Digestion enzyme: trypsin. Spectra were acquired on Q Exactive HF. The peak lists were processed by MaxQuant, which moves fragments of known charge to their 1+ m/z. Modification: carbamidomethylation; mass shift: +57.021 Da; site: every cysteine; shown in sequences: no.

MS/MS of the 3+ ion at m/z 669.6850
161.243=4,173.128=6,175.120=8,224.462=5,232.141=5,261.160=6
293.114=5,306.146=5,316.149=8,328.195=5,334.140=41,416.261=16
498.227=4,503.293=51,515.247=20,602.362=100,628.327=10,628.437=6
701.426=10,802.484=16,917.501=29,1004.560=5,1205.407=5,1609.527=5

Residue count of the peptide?
Length: 19 residues.

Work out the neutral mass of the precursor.
2006.033 Da, from (m/z − 1.00728) × 3.

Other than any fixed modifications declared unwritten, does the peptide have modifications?
Nope.

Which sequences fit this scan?
SDIQAIYEGIDTVVSALGR 99%

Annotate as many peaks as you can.
602.36 (y6); 503.29 (y5); 917.50 (y9); 515.25 (b5); 416.26 (y4); 802.48 (y8); 628.33 (b6); 701.43 (y7); 316.15 (b3); 175.12 (y1); 293.11 (int(YE)); 232.14 (y2); 328.20 (y3-NH3); 498.23 (b5-NH3)

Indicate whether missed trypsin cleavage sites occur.
There are none.